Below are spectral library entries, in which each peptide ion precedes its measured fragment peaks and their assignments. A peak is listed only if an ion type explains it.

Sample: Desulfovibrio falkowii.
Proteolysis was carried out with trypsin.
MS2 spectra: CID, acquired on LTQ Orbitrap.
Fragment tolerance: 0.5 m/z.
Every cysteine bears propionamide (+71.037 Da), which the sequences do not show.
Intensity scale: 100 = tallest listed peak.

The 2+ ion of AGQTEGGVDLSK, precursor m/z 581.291
339.9  5 b4-H2O
347.0  6 y3
487.2  34 b5
517.1  24 y10^2+
543.3  4 y5-H2O
544.1  22 b6
572.4  100 precursor-H2O^2+
618.2  21 y6
675.5  58 y7
804.5  9 y8
815.1  12 b9
905.3  26 y9
997.4  7 b11-H2O
Estimated probability: 0.99

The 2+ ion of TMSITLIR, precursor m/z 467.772
157.0  14 y1-H2O
204.8  32 a2
232.7  40 b2
320.1  9 b3
415.0  10 b4-H2O
458.9  87 precursor-H2O^2+
502.2  11 y4
534.2  12 b5
619.3  14 a6
647.3  6 b6
702.4  100 y6
Estimated probability: 0.98

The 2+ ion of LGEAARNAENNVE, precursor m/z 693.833
570.9  17 b11^2+
608.7  11 y11^2+
620.3  100 b12^2+
675.0  18 y6
772.3  5 y7-NH3
783.2  9 b8
912.5  8 b9
1016.4  5 y9
1123.4  7 b11-NH3
Estimated probability: 0.99

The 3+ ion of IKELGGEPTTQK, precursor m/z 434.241
147.1  2 y1
275.2  2 y2
287.6  77 y5^2+
355.3  10 b7-H2O^2+
364.2  91 b7^2+
376.3  6 y3
400.3  10 y8-H2O^2+
477.4  6 y4
484.2  9 b4
556.2  24 y5-H2O
557.2  7 y5-H2O iso1
574.3  100 y5
575.5  3 y5 iso1
594.4  21 y11^2+
598.4  10 b6
727.4  88 b7
728.4  5 b7 iso1
Estimated probability: 0.99

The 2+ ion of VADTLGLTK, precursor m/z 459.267
142.9  3 a2
170.8  10 b2
248.0  4 y2
286.0  8 b3
369.2  4 b4-H2O
386.9  3 b4
450.1  32 precursor-H2O^2+
531.4  9 y5
632.4  10 y6
729.3  5 y7-H2O
747.3  100 y7
748.3  4 y7 iso1
771.3  5 b8
818.2  23 y8
Estimated probability: 0.99

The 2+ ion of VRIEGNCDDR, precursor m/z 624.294
256.1  13 b2
290.1  48 y2
498.4  18 b4
499.4  7 b4 iso1
615.5  38 precursor-H2O^2+
750.3  16 y6
825.3  4 b7-H2O
958.4  100 b8
959.5  50 b8 iso1
1073.5  26 b9
Estimated probability: 0.90